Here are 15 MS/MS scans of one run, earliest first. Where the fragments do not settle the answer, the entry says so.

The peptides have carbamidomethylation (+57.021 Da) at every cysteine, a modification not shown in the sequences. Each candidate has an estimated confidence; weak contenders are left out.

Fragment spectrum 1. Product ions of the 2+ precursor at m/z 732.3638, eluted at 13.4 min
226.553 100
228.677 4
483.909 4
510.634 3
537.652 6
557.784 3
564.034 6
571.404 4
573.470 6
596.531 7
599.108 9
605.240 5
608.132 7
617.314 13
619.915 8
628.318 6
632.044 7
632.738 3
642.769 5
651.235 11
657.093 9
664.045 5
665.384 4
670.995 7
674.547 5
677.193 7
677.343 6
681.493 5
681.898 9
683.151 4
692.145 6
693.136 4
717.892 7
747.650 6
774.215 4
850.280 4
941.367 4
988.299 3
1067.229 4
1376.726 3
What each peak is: none
What it could be: no reliable match

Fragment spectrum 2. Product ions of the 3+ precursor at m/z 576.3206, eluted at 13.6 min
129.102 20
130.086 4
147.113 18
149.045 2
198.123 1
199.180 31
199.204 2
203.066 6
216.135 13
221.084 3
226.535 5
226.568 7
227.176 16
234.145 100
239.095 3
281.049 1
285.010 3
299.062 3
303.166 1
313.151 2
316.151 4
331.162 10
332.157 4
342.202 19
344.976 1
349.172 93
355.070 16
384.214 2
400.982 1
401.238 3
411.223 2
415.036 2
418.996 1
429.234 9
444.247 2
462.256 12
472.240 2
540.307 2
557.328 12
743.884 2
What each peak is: none
What it could be: unknown

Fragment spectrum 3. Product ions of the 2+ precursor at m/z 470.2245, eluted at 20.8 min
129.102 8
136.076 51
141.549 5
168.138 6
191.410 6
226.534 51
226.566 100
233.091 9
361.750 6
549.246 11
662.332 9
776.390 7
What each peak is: [(549.25, "y5"), (662.33, "y6"), (776.39, "y7"), (129.10, "y1-H2O"), (136.08, "imm(Y)")]
What it could be:
* YNIDGTEK - 0.85
* anything else - 0.15
Error: -0.1 ppm
Bond coverage: 3 of 7

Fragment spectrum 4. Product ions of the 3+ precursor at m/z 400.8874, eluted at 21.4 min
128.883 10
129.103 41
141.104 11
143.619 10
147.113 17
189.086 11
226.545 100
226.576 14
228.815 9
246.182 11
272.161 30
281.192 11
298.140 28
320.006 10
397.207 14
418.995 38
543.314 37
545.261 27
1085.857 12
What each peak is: [(147.11, "y1"), (246.18, "y2"), (543.31, "y5"), (272.16, "y5++"), (545.26, "b5"), (129.10, "y1-H2O"), (298.14, "PAE internal"), (397.21, "DIPA internal")]
What it could be:
* AKETDIPAEVK - 0.90
Error: +0.5 ppm
Bond coverage: 4 of 10

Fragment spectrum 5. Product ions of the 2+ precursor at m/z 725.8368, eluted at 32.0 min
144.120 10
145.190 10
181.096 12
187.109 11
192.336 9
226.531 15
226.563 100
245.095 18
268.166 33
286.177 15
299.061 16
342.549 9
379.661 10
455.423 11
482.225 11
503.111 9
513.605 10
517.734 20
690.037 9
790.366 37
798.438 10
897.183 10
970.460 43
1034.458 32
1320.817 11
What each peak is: [(790.37, "y7"), (1034.46, "y9"), (517.73, "y9++"), (187.11, "b2"), (286.18, "b3"), (970.46, "y9-CH4SO"), (268.17, "b3-H2O")]
What it could be:
* VSVMPM(+15.99)PNSSTER - 0.90
Error: -0.1 ppm
Bond coverage: 4 of 12

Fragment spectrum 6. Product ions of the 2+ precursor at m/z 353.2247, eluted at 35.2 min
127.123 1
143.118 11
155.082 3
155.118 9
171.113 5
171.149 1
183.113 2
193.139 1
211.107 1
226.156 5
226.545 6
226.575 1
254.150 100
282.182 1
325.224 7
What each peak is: none
What it could be: unassigned

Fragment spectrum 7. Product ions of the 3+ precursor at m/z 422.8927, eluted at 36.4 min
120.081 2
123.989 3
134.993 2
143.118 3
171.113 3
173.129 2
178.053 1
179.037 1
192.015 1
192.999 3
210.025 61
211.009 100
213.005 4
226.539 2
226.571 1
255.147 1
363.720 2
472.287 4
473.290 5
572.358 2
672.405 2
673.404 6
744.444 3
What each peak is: none
What it could be: unidentified

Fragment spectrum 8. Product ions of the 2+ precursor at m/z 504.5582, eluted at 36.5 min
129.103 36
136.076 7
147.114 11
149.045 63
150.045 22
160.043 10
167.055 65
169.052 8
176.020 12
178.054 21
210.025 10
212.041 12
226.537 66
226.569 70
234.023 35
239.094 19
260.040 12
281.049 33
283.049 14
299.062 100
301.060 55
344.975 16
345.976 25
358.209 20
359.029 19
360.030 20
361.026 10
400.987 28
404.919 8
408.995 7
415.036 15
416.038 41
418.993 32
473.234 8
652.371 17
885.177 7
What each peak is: none
What it could be: unidentified

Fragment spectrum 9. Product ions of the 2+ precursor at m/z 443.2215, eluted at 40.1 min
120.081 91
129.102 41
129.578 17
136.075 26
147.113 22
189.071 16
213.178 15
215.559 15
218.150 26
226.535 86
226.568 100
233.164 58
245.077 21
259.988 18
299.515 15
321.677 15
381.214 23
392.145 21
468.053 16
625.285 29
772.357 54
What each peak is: [(147.11, "y1"), (218.15, "y2"), (381.21, "y3"), (625.29, "y5"), (772.36, "y6"), (129.10, "y1-H2O"), (233.16, "a2"), (245.08, "DE internal"), (392.15, "FDE internal"), (120.08, "imm(F)"), (136.08, "imm(Y)")]
What it could be:
* LFDEYAK - 0.90
Error: +0.5 ppm
Bond coverage: 5 of 6

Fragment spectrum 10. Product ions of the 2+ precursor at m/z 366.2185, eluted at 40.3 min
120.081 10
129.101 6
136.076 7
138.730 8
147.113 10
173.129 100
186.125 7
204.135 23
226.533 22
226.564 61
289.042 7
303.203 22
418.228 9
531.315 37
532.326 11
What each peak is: [(147.11, "y1"), (204.14, "y2"), (303.20, "y3"), (418.23, "y4"), (531.32, "y5"), (129.10, "y1-H2O"), (186.13, "y2-H2O"), (173.13, "a2")]
What it could be:
* SILDVGK - 0.95
Error: -0.1 ppm
Bond coverage: 5 of 6

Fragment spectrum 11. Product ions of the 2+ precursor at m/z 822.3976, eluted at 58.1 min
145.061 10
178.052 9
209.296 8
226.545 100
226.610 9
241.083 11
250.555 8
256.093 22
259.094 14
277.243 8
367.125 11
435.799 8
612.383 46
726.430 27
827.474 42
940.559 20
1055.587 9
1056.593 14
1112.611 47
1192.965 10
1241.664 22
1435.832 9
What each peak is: none
What it could be: not identified

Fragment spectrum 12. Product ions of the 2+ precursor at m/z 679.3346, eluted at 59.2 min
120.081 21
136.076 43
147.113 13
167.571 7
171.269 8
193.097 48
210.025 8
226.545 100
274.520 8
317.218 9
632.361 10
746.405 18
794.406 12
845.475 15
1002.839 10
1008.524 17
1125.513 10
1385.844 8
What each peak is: [(147.11, "y1"), (317.22, "y3"), (632.36, "y6"), (746.41, "y7"), (845.48, "y8"), (1008.52, "y9"), (193.10, "a2"), (136.08, "imm(Y)")]
What it could be:
* GYEYVNSIDGLK - 0.98
Error: -1.1 ppm
Bond coverage: 6 of 11

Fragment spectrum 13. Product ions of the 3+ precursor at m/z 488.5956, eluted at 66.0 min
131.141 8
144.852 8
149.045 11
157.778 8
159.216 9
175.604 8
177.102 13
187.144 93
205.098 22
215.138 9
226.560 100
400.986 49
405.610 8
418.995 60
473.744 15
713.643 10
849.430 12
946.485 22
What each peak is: [(849.43, "y7"), (946.49, "y8"), (473.74, "y8++"), (215.14, "b2"), (187.14, "a2")]
What it could be:
* TIGFVPTMGYLHK - 0.85
* anything else - 0.15
Error: +0.5 ppm
Bond coverage: 3 of 12

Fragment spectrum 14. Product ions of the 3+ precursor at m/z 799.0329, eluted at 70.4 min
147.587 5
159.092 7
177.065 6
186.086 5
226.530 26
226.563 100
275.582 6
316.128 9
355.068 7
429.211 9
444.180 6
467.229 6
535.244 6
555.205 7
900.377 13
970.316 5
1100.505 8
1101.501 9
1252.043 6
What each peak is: [(467.23, "y3"), (900.38, "y7"), (1100.51, "y9"), (1101.50, "y9 iso1")]
What it could be:
* KFDENSYNSPISINGFDYER - 0.60
* anything else - 0.40

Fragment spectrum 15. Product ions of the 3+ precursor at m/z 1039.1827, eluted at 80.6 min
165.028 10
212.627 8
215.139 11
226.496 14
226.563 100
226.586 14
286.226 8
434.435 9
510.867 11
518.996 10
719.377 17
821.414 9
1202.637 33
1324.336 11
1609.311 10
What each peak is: [(719.38, "y6"), (1202.64, "y11"), (215.14, "b2")]
What it could be:
* ITLSPDDDKLVYSDSYTPSLSVSQDITR - 0.60
* anything else - 0.40

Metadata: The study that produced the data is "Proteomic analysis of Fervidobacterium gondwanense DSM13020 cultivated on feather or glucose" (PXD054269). The material is from Fervidobacterium gondwanense DSM 13020. Conditions of this sample: strain: DSM 13020; genome: CP126501. Protease used: trypsin. MS/MS acquired on Orbitrap Exploris 480.